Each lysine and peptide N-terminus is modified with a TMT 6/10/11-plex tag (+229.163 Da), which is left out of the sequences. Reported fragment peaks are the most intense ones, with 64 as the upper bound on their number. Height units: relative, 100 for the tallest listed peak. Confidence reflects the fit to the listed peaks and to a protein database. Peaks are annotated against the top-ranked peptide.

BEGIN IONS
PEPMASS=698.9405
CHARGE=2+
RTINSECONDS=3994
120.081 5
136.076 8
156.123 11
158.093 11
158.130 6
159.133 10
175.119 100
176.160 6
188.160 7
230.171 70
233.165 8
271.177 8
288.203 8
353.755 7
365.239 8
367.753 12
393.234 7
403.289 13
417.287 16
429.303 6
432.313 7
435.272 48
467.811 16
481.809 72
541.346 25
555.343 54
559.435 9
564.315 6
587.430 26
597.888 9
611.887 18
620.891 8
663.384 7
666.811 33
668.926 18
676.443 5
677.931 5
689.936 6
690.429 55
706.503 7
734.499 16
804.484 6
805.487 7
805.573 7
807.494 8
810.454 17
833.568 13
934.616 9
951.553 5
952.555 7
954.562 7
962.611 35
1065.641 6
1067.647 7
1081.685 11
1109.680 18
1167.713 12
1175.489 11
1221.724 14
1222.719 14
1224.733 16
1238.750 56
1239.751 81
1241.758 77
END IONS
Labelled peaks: 120.081 is immonium F; 158.093 is y1-NH3; 175.119 is y1; 230.171 is whole tag; 271.177 is y2-NH3; 288.203 is y2; 435.272 is y3; 481.809 is b4++; 555.343 is b5++; 559.435 is a1; 564.315 is y4; 587.430 is b1; 611.887 is b6++; 663.384 is y5; 689.936 is precursor-H2O++; 690.429 is precursor-NH3++; 706.503 is a2; 734.499 is b2; 805.573 is a3; 810.454 is y6; 833.568 is b3; 934.616 is a4; 962.611 is b4; 1081.685 is a5; 1109.680 is b5
Likeliest peptide: KFVEFIR
Probability correct: 0.99
PTMs: only the fixed ones
Error: +1.5 ppm
Share of listed intensity explained: 52%
Bond coverage: 6 of 6
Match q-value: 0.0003
Order not fixed by the main ion series: none

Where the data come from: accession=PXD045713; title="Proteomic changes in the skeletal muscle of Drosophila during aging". Sample origin: Drosophila melanogaster. Conditions of this sample: run type: fraction series; strain: w1118; material: thorax (skeletal muscle), male; mixed conditions: age 1 week and 8 weeks; fraction: 15. The peptides come from proteins digested with trypsin. Tandem mass spectra were obtained on Orbitrap Fusion by means of HCD fragmentation.